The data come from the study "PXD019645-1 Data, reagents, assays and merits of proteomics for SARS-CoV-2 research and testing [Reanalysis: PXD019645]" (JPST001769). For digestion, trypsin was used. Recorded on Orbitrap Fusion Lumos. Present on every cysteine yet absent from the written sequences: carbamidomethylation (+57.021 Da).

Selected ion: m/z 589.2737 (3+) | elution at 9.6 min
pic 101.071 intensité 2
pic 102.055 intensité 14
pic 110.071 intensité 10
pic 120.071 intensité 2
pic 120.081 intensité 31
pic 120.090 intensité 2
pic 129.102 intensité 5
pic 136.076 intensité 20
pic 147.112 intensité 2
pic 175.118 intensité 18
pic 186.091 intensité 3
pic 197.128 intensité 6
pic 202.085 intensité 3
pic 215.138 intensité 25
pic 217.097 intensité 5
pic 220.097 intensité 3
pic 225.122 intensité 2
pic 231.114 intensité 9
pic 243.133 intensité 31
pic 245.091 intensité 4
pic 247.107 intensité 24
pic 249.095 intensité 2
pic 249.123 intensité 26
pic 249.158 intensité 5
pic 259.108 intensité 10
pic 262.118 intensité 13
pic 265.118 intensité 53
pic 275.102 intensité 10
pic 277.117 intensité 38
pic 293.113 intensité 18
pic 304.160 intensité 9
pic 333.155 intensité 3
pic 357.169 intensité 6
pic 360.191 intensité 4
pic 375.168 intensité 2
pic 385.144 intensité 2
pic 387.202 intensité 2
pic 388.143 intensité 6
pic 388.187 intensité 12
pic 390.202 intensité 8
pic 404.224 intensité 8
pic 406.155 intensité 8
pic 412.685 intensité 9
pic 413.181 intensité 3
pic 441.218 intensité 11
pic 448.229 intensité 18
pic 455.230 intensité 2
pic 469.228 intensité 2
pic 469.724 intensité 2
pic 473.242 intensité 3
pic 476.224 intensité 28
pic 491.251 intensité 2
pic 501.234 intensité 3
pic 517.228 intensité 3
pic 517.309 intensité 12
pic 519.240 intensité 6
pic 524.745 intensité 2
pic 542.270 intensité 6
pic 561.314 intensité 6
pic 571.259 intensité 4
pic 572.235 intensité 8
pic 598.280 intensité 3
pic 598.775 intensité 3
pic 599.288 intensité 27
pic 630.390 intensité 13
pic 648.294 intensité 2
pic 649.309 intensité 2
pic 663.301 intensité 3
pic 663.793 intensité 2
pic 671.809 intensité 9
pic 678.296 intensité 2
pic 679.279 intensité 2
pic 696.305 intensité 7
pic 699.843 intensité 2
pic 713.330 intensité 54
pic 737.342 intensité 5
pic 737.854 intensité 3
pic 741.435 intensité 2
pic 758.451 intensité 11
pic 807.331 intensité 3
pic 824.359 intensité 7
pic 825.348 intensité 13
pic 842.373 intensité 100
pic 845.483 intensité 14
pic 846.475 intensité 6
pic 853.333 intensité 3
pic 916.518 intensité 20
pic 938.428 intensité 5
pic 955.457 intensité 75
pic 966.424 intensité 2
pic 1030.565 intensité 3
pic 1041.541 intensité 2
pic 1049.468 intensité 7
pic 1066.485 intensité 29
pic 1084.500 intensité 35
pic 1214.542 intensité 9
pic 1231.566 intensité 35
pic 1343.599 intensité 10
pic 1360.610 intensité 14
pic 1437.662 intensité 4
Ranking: {"EYLEFEIENGTHER": 0.99}
Formula: C77H112N20O28; Backbone bonds with an ion: 12 of 13; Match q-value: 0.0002; Observed mass: 1764.799 Da; Stretches of unproven order: E1-Y2
Fragment ions:
  102.06 a1
  110.07 immonium H
  120.08 immonium F
  136.08 immonium Y
  175.12 y1
  215.14 int. LE-CO
  225.12 int. LE-H2O
  243.13 int. LE
  249.12 int. EF-CO
  259.11 int. EF-H2O
  265.12 a2
  275.10 b2-H2O
  277.12 int. EF
  293.11 b2
  304.16 y2
  357.17 y6^2
  388.19 b3-H2O
  390.20 int. LEF
  412.69 y7-H2O^2
  413.18 y7-NH3^2
  441.22 y3
  469.23 y8-H2O^2
  469.72 y8-NH3^2
  517.23 b4-H2O
  519.24 int. LEFE
  542.27 y4
  599.29 y5
  671.81 y11-H2O^2
  696.31 y6-NH3
  713.33 y6
  824.36 y7-H2O
  825.35 y7-NH3
  842.37 y7
  938.43 y8-NH3
  955.46 y8
  1066.49 y9-H2O
  1084.50 y9
  1214.54 y10-NH3
  1231.57 y10
  1360.61 y11